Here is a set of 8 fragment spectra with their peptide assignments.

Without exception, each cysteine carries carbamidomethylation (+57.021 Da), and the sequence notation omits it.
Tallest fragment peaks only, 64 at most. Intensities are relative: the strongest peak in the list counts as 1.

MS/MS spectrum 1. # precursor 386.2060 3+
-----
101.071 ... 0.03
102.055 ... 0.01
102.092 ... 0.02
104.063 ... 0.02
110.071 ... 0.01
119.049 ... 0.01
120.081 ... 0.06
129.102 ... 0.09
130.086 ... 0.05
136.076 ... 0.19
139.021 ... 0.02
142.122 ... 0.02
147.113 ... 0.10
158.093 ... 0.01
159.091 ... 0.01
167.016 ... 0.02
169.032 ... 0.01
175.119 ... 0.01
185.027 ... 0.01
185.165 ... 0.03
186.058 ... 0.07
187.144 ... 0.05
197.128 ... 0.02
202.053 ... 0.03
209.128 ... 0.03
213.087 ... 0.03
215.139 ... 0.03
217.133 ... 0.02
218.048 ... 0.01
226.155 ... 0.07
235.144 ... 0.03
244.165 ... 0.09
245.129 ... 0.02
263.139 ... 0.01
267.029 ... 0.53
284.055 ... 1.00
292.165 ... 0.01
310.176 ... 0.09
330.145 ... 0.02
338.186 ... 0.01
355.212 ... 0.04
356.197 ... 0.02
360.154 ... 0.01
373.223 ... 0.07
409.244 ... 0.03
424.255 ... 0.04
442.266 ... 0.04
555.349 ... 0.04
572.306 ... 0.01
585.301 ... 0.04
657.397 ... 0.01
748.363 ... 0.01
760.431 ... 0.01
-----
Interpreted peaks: {"120.08": "imm F", "129.10": "y1-H2O", "130.09": "y1-NH3", "136.08": "imm Y", "147.11": "y1", "209.13": "b2-NH3", "226.16": "b2", "292.17": "y2-H2O", "310.18": "y2", "355.21": "b3-H2O", "356.20": "b3-NH3", "360.15": "int. FPD", "373.22": "b3", "409.24": "y3", "572.31": "y4", "585.30": "b5", "748.36": "b6"}
Sequence: KPFPDYVYK - confident, 99%
Modified residues: none; Monoisotopic mass: 1155.5964 Da; Bonds covered: 6 of 8; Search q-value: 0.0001; Observed mass: 1155.596 Da

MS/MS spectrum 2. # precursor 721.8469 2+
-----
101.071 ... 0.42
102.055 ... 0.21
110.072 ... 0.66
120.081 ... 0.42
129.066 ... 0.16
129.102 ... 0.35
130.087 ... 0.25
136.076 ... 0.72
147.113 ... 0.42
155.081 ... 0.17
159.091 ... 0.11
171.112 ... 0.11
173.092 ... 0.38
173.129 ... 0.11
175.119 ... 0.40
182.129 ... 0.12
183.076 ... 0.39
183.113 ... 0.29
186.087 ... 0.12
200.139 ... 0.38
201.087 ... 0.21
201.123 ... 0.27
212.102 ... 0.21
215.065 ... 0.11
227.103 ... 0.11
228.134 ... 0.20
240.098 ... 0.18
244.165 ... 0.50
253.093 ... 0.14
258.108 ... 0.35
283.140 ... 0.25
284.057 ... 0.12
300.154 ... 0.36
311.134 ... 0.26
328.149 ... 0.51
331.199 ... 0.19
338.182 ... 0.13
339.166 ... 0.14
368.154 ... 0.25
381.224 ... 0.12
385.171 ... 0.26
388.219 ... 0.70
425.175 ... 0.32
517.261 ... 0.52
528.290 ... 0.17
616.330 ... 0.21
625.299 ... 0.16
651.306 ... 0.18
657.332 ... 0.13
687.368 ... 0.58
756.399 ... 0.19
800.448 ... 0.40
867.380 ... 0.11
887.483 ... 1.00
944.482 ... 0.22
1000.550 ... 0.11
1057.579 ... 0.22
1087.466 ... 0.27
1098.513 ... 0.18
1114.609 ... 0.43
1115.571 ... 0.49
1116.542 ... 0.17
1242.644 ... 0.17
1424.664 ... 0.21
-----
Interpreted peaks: {"102.06": "imm E", "110.07": "imm H", "120.08": "imm F", "129.10": "y1-H2O", "130.09": "y1-NH3", "147.11": "y1", "215.07": "b2", "244.17": "y2", "300.15": "a3", "328.15": "b3", "381.22": "y3", "385.17": "b4", "528.29": "y4", "657.33": "y5", "756.40": "y6", "944.48": "y8", "1098.51": "y10-NH3"}
Sequence: [Acetyl]-GDLGNSTVEFHPK - confident, 99%
Modified residues: acetylation on the N-terminus; Monoisotopic mass: 1441.6838 Da; Bonds covered: 10 of 12; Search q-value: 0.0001; Protein match: Calcium-transporting ATPase (atp2b3a, A0A8M2BEB4); Protein's organism: Danio rerio; Observed mass: 1441.679 Da

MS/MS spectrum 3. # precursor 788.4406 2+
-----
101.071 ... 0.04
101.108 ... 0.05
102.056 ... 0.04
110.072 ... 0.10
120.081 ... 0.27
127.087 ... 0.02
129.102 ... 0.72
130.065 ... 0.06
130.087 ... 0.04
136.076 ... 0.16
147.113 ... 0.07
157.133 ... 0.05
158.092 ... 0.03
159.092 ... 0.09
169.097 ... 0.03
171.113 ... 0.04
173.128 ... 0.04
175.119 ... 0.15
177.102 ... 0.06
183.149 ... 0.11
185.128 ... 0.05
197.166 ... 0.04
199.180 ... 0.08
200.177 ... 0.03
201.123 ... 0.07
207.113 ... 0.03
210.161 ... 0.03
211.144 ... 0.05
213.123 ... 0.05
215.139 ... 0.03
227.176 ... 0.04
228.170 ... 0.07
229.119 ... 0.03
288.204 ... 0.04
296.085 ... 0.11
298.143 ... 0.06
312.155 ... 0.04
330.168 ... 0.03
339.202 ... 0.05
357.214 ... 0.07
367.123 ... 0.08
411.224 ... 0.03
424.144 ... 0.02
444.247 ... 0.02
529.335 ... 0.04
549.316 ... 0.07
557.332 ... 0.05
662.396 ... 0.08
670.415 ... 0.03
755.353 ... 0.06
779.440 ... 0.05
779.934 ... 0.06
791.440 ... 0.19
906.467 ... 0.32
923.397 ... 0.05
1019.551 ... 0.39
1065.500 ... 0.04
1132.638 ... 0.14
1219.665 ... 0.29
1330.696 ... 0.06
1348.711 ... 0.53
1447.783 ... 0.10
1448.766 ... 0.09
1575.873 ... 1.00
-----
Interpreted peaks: {"101.11": "a1", "102.06": "imm E", "120.08": "imm F", "158.09": "y1-NH3", "173.13": "int. SL-CO", "175.12": "y1", "199.18": "int. LL-CO", "200.18": "a2", "201.12": "int. SL", "210.16": "b2-H2O", "211.14": "b2-NH3", "227.18": "int. LL", "228.17": "b2", "229.12": "int. VE", "288.20": "y2", "312.16": "int. ESL-H2O", "330.17": "int. ESL", "339.20": "b3-H2O", "357.21": "b3", "444.25": "b4", "529.34": "a5", "549.32": "y4", "557.33": "b5", "662.40": "y5", "670.42": "b6", "779.44": "prec-H2O++", "779.93": "prec-NH3++", "791.44": "y6", "906.47": "y7", "1019.55": "y8", "1132.64": "y9", "1219.67": "y10", "1330.70": "y11-H2O", "1348.71": "y11", "1447.78": "y12", "1575.87": "prec"}
Sequence: KVESLLDEINFLR - confident, 99%
Modified residues: none; Monoisotopic mass: 1574.8668 Da; Bonds covered: 11 of 12; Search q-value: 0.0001; Observed mass: 1574.867 Da

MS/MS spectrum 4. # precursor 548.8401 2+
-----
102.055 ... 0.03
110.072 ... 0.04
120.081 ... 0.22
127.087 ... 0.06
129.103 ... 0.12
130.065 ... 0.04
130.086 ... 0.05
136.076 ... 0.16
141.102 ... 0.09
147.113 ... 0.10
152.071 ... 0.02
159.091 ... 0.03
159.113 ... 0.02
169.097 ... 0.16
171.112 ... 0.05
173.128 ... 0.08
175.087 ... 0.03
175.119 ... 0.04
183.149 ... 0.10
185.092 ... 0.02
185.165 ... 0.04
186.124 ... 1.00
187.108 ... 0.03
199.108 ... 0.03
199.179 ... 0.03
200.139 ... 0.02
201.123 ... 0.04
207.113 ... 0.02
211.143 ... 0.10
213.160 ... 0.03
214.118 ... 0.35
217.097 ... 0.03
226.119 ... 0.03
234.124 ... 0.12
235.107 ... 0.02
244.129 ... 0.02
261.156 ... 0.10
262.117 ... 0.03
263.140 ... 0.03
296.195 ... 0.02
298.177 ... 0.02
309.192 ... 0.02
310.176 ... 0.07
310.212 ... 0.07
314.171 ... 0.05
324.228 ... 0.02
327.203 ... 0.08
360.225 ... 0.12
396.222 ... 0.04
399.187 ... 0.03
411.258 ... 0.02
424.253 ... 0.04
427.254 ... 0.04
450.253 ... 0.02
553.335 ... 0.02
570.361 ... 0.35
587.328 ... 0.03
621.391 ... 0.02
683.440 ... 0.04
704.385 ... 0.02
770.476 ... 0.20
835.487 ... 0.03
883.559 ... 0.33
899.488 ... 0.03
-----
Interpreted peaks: {"129.10": "y1-H2O", "130.09": "y1-NH3", "147.11": "y1", "173.13": "int. LS-CO", "183.15": "int. LP-CO", "185.17": "int. VL-CO", "186.12": "a2", "201.12": "int. LS", "211.14": "int. LP", "213.16": "int. VL", "214.12": "b2", "244.13": "y2-NH3", "261.16": "y2", "298.18": "int. SLP", "309.19": "b3-H2O", "310.18": "b3-NH3", "310.21": "int. PIV", "324.23": "int. LPI", "327.20": "b3", "360.23": "y3", "396.22": "b4-H2O", "411.26": "int. LSLP", "424.25": "int. PIVN", "553.34": "y5-NH3", "570.36": "y5", "683.44": "y6", "770.48": "y7", "883.56": "y8"}
Sequence: NVLSLPIVNK - confident, 99%
Modified residues: none; Monoisotopic mass: 1095.6652 Da; Bonds covered: 7 of 9; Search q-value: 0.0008; Observed mass: 1095.666 Da

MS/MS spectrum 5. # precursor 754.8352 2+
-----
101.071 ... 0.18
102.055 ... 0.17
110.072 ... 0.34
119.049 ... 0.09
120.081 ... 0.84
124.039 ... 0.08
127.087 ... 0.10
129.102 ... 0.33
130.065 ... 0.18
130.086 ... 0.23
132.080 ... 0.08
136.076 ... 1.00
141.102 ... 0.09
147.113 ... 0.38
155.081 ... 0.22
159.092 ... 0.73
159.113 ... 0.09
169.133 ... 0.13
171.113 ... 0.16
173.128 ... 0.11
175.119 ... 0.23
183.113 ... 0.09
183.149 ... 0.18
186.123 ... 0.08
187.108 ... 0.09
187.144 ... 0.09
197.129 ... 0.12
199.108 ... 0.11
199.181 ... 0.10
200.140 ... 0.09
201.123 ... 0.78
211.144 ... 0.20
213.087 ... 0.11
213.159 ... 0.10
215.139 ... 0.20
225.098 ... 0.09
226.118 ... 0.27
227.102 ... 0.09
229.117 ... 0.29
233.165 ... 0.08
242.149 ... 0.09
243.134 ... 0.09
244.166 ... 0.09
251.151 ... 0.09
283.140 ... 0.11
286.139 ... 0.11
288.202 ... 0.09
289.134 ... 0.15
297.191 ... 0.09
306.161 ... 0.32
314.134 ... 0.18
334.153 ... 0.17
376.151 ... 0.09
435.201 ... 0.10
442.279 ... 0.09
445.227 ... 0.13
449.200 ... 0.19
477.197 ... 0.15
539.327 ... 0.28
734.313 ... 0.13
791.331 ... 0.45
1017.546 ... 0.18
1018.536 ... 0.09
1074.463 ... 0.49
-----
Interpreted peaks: {"101.07": "imm Q", "120.08": "imm F", "129.10": "y1-H2O", "130.09": "y1-NH3", "147.11": "y1", "159.09": "imm W", "306.16": "a2", "334.15": "b2", "435.20": "b3", "734.31": "y6", "791.33": "y7", "1074.46": "y9"}
Sequence: WFTPWGPDQCSK - fairly confident, 90%
Modified residues: only the fixed ones; Monoisotopic mass: 1507.6554 Da; Bonds covered: 5 of 11; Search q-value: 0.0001; Protein match: G protein-coupled receptor 177 (wls, Q7T357); Protein's organism: Danio rerio; Observed mass: 1507.656 Da

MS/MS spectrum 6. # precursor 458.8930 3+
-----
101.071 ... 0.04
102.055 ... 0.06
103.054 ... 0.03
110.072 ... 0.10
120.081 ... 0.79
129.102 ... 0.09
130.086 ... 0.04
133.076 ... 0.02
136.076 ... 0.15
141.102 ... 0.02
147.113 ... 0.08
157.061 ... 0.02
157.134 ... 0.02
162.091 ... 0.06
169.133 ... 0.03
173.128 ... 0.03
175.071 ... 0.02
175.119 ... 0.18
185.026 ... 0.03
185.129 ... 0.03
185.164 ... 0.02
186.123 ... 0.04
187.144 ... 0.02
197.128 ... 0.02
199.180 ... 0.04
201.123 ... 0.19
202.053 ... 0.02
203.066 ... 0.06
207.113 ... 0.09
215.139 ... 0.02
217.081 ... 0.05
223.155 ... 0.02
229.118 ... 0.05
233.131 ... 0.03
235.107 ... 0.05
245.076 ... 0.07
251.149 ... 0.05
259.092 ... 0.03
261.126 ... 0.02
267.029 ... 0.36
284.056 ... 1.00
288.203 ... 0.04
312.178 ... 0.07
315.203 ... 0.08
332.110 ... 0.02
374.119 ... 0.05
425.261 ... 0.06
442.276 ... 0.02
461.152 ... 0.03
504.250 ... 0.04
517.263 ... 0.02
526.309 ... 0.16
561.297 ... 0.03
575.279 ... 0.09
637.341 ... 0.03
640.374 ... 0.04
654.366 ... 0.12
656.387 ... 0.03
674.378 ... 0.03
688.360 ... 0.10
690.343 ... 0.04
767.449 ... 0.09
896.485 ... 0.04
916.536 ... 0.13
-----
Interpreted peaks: {"101.07": "imm Q", "102.06": "imm E", "110.07": "imm H", "120.08": "imm F", "175.12": "y1", "207.11": "a2", "235.11": "b2", "312.18": "y2", "332.11": "int. SDE", "374.12": "int. DEE", "425.26": "y3", "461.15": "int. SDEE", "526.31": "y4", "637.34": "y5-NH3", "654.37": "y5", "767.45": "y6", "896.49": "y7"}
Sequence: FSDEELQTLHR - confident, 99%
Modified residues: none; Monoisotopic mass: 1373.6575 Da; Bonds covered: 8 of 10; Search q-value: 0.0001; Protein match: Alpha-2-macroglobulin receptor-associated protein precursor (lrpap1, A0A8M1PJ59); Protein's organism: Danio rerio; Observed mass: 1373.657 Da

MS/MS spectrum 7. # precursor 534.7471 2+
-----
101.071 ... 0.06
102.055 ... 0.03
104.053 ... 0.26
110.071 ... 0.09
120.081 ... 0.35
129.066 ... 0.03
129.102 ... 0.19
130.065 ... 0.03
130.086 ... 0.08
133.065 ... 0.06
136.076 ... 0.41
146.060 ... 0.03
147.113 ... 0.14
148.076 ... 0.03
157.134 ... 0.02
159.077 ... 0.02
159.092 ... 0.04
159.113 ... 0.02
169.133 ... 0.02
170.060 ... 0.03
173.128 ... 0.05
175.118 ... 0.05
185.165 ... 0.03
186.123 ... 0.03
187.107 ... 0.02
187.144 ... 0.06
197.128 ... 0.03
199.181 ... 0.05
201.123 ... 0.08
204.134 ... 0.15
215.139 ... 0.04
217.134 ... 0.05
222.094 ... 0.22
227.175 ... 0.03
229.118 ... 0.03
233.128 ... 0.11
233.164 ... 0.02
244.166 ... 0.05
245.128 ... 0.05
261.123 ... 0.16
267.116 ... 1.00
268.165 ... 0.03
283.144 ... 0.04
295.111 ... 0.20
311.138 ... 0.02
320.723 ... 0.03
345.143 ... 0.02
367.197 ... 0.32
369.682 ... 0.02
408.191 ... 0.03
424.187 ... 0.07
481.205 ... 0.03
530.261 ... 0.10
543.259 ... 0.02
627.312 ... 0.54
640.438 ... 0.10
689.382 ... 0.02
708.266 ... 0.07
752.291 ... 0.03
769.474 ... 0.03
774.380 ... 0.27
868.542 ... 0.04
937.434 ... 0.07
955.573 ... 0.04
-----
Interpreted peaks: {"104.05": "imm M", "120.08": "imm F", "129.10": "y1-H2O", "130.09": "y1-NH3", "136.08": "imm Y", "147.11": "y1", "186.12": "y2-H2O", "187.11": "y2-NH3", "204.13": "y2", "217.13": "int. FP-CO", "233.13": "int. PY-CO", "245.13": "int. FP", "261.12": "int. PY", "267.12": "a2", "283.14": "int. YF-CO", "295.11": "b2", "311.14": "int. YF", "367.20": "y3", "408.19": "int. YFP", "424.19": "int. PYY", "481.21": "int. PYYG", "530.26": "y4", "627.31": "y5", "774.38": "y6"}
Sequence: MYFPYYGK - confident, 99%
Modified residues: none; Monoisotopic mass: 1067.4786 Da; Bonds covered: 6 of 7; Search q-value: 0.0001; Protein match: Sodium/potassium-transporting ATPase subunit beta (atp1b3a, Q8QHI1); Protein's organism: Danio rerio; Observed mass: 1067.480 Da

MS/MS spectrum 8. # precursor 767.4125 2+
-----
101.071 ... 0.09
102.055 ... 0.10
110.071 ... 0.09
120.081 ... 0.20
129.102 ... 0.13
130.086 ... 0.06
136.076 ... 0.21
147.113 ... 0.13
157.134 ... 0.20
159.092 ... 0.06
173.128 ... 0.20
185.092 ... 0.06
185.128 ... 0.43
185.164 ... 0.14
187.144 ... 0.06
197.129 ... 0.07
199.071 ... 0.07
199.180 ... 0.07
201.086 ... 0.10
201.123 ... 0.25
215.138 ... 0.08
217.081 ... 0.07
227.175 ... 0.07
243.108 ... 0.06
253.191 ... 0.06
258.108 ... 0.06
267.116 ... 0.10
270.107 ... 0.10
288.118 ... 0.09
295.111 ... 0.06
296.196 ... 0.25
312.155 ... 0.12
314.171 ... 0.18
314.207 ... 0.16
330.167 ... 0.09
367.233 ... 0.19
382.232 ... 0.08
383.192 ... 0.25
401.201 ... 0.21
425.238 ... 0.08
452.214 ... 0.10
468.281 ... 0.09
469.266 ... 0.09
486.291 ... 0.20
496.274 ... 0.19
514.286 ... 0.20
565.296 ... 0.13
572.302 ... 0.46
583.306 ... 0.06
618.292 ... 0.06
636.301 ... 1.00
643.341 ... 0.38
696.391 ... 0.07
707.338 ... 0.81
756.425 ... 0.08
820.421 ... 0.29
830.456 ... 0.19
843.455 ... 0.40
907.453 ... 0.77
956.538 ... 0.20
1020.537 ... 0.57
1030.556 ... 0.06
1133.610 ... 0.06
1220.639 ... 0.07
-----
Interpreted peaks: {"102.06": "imm E", "129.10": "y1-H2O", "130.09": "y1-NH3", "147.11": "y1", "157.13": "a2", "173.13": "int. SL-CO", "185.09": "int. PS", "185.13": "b2", "199.07": "int. ES-H2O", "199.18": "int. LL-CO", "201.09": "int. AE", "201.12": "int. SL", "217.08": "int. ES", "227.18": "int. LL", "270.11": "int. AES-H2O", "288.12": "int. AES", "296.20": "int. SLL-H2O", "312.16": "int. ESL-H2O", "314.17": "b3", "314.21": "int. SLL", "330.17": "int. ESL", "383.19": "b4-H2O", "401.20": "b4", "452.21": "y4", "486.29": "a5", "496.27": "b5-H2O", "514.29": "b5", "572.30": "y6-CH4SO", "618.29": "y6-H2O", "636.30": "y6", "643.34": "y7-CH4SO", "696.39": "b7-H2O", "707.34": "y7", "756.43": "y8-CH4SO", "820.42": "y8", "843.46": "y9-CH4SO", "907.45": "y9", "956.54": "y10-CH4SO", "1020.54": "y10"}
Sequence: LAESLLSIAPSGM[Oxidation]TK - confident, 99%
Modified residues: oxidation on M13; Monoisotopic mass: 1532.8120 Da; Bonds covered: 10 of 14; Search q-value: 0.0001; Protein match: 4-aminobutyrate aminotransferase, mitochondrial isoform X1 (abat, A0AC58IH31); Protein's organism: Danio rerio; Observed mass: 1532.810 Da

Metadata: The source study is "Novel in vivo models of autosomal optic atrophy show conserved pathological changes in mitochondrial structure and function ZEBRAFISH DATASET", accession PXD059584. The sample comes from Danio rerio. Digest: trypsin. Instrument: Q Exactive. Fragments with a clear isotope pattern were recalculated as singly charged ions.